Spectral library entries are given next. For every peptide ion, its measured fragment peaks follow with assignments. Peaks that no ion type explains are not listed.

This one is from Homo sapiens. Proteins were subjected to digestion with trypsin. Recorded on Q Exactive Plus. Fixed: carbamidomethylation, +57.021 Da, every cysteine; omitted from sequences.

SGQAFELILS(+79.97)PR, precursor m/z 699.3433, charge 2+
> 120.081  23 <imm F>
> 145.061  20 <b2>
> 175.118  12 <y1>
> 186.087  11 <int. GQ>
> 191.117  10 <int. AF-CO>
> 200.103  8 <int. QA>
> 219.112  8 <int. AF>
> 257.122  6 <int. GQA>
> 272.171  88 <y2>
> 273.118  54 <b3>
> 326.144  8 <b4-H2O>
> 341.191  19 <y3-H3PO4>
> 344.155  26 <b4>
> 348.156  6 <int. AFE>
> 390.202  4 <int. FEL>
> 439.168  16 <y3>
> 454.276  54 <y4-H3PO4>
> 567.360  47 <y5-H3PO4>
> 665.337  10 <y5>
> 680.443  64 <y6-H3PO4>
> 809.486  86 <y7-H3PO4>
> 956.555  100 <y8-H3PO4>
> 1027.591  75 <y9-H3PO4>
> 1054.529  11 <y8>
How sure: 99%

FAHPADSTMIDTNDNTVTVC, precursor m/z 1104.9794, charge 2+
> 133.043  10 <imm C(cam)>
> 173.128  16 <int. TV-CO>
> 179.048  100 <y1>
> 183.113  3 <int. TV-H2O>
> 198.087  3 <int. TN-H2O>
> 201.123  13 <int. TV>
> 216.097  8 <int. TN>
> 235.119  4 <int. HP>
> 278.117  26 <y2>
> 313.114  7 <int. DTN-H2O>
> 331.123  7 <int. DTN>
> 338.159  3 <b3-H2O>
> 356.171  32 <b3>
> 379.165  10 <y3>
> 446.155  8 <int. DTND>
> 639.288  12 <b6>
> 827.365  10 <b8>
> 857.359  14 <b16-H2O^2>
> 866.365  13 <b16^2>
> 958.405  25 <b9>
> 1071.493  43 <b10>
> 1186.513  18 <b11>
How sure: 99%

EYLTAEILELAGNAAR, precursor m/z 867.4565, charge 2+
> 136.074  12 <imm Y>
> 145.097  3 <int. TA-CO>
> 155.081  3 <int. TA-H2O>
> 173.091  8 <int. TA>
> 175.118  15 <y1>
> 187.143  2 <int. LT-CO>
> 197.128  7 <int. LT-H2O>
> 201.086  7 <int. AE>
> 215.138  9 <int. LT>
> 249.159  2 <int. YL-CO>
> 265.117  45 <a2>
> 275.102  10 <b2-H2O>
> 277.154  2 <int. YL>
> 284.123  5 <int. TAE-H2O>
> 293.112  37 <b2>
> 302.134  13 <int. TAE>
> 314.173  4 <int. AEI>
> 317.192  5 <y3>
> 356.217  3 <int. EIL>
> 378.202  4 <a3>
> 388.185  8 <b3-H2O>
> 406.196  10 <b3>
> 415.217  12 <int. LTAE>
> 431.233  10 <y4>
> 488.255  56 <y5>
> 489.229  13 <b4-H2O>
> 542.261  15 <y6-NH3>
> 559.292  50 <y6>
> 578.282  8 <b5>
> 672.377  50 <y7>
> 689.312  18 <b6-H2O>
> 707.324  10 <b6>
> 801.417  71 <y8>
> 820.405  6 <b7>
> 914.503  100 <y9>
> 1027.587  65 <y10>
> 1138.616  6 <y11-H2O>
> 1156.628  60 <y11>
> 1227.666  48 <y12>
> 1328.713  50 <y13>
> 1441.792  11 <y14>
How sure: 99%